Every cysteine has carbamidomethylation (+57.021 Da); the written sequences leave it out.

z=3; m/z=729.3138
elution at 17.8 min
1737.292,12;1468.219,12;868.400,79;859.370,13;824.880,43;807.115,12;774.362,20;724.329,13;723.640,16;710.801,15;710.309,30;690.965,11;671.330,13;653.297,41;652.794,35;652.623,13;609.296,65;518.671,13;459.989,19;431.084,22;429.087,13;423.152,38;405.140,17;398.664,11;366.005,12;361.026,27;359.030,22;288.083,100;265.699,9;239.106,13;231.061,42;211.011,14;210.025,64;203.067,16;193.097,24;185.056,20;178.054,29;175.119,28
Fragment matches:
y1 175.119
y5 609.296
y6 724.329
y11^2+ 652.794
y12^2+ 710.309
y13^2+ 774.362
y14^2+ 824.880
y15^2+ 868.400
b2 231.061
b3 288.083
a2 203.067
precursor-NH3^3+ 723.640
internal DGYS 423.152
y11^2+ iso1 653.297
Candidate: DDGYSTKDSYSSRDYPSSR (99%)
Modified residues: none | Calculated monoisotopic mass: 2184.9196 Da | Precursor error: -0.0 ppm | Intensity explained: 57%

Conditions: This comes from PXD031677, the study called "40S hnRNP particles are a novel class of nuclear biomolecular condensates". Material from Homo sapiens was analysed. The enzyme used for digestion was trypsin.